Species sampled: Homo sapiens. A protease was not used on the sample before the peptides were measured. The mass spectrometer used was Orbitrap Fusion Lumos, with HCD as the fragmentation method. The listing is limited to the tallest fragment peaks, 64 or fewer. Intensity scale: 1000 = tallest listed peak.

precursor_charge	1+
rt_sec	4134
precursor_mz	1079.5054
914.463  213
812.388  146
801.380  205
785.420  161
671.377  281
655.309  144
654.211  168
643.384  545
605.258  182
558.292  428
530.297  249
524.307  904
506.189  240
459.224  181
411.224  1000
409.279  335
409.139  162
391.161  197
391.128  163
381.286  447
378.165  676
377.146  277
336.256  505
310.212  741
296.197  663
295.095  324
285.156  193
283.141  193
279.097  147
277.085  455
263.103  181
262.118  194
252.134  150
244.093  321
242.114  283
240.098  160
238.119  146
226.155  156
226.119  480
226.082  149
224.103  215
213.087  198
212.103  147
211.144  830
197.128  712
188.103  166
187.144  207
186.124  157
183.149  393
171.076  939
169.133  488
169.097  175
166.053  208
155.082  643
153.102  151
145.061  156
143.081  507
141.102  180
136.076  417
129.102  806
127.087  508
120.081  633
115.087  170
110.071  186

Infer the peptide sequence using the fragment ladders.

In neutral form, the 1+ precursor at m/z 1079.5054 has a mass of 1078.498 Da.

y ladder (C-terminus first), start = water + proton (19.018):
y1 166.053: +147.035 = M(+15.99)
y2 295.095: +129.042 = E
y3 409.139: +114.044 = N
From the end of the y ladder to the whole peptide (MH+): 670.37 = residues not identified by this step

b series (read from the N-terminus; start 1.007, a proton):
b2 211.144: +210.137 = maybe L/I + P; order not shown
b3 310.212: +99.068 = V
b4 409.279: +99.067 = V
b5 524.307: +115.028 = D
b6 671.377: +147.070 = F
b7 785.420: +114.043 = N
b8 914.463: +129.043 = E
(MH+ - H2O) less the final b ion: 147.03 = M(+15.99)

What the steps support is [gap 210.137]VVDFNEM[+15.9949]; they leave the rest open.

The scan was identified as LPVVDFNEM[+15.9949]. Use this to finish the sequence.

210.137 Da is LP, whose residues add up to 210.137.
Peptide mass: 1078.500 Da (calculated).

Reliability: secure, 99%
Annotation: {"411.224": "internal PVVD", "524.307": "b5", "211.144": "b2", "310.212": "b3", "296.197": "internal PVV", "120.081": "immonium F", "643.384": "a6", "277.085": "y2-H2O", "381.286": "a4", "558.292": "internal PVVDF", "183.149": "a2", "409.279": "b4", "295.095": "y2", "671.377": "b6", "377.146": "internal DFN", "506.189": "internal DFNE", "914.463": "b8", "166.053": "y1", "391.161": "internal FNE", "654.211": "y5-NH3", "391.128": "y3-H2O", "409.139": "y3", "785.420": "b7"}